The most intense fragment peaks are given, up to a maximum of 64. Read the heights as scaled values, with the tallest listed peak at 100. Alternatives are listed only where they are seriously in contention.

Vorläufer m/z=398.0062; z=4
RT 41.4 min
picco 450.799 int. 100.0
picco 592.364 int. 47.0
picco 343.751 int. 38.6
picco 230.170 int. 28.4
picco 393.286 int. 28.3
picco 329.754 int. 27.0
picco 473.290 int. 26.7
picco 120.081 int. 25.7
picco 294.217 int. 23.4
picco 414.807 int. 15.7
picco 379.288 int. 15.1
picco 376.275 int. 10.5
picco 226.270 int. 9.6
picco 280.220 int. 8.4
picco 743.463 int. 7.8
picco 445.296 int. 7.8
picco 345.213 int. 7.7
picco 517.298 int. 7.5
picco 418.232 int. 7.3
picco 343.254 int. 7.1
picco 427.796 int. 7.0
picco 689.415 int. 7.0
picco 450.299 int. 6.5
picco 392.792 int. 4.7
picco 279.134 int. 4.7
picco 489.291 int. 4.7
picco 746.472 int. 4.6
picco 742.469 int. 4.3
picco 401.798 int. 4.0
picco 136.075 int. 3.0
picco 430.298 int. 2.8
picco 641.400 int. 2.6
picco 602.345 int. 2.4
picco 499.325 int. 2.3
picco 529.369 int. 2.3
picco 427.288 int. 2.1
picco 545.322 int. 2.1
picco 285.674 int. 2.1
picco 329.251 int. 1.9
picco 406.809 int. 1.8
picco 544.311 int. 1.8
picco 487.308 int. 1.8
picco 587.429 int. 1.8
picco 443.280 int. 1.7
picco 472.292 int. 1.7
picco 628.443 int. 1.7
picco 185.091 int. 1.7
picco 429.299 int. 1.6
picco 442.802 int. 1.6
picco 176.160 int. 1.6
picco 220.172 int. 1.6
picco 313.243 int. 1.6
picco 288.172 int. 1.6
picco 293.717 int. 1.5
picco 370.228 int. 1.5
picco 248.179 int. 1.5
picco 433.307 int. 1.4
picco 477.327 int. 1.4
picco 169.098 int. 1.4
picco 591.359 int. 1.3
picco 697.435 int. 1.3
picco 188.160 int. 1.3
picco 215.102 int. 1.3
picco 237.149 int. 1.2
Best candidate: (tmt)-K(tmt)VVDPFS(-h2o)K(tmt)
Estimated confidence: fairly confident, 90%
Alternatives: nothing close
Calculated mass: 1587.9957 Da
Precursor mass error: -0.0 ppm
Observed mass: 1587.996 Da
Residues the ladder does not order: none
Ions assigned: 120.081 = imm F, 215.102 = int. VD, 230.170 = tag ion, 288.172 = y3-17^2, 294.217 = b1^2, 343.751 = b2^2, 345.213 = y4^2, 376.275 = y1, 393.286 = b3^2, 427.288 = y2-18, 445.296 = y2, 450.799 = b4^2, 499.325 = b5^2, 587.429 = b1, 592.364 = y3, 689.415 = y4

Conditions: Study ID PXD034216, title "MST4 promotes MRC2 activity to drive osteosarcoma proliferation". Species of origin: Homo sapiens. The sample: strain: SaOS-2; material: osteosarcoma cells; tmt mix: MST4 overexpression and empty vector control, three replicates each. The protease used was trypsin. Spectra were recorded on Orbitrap Fusion using HCD fragmentation.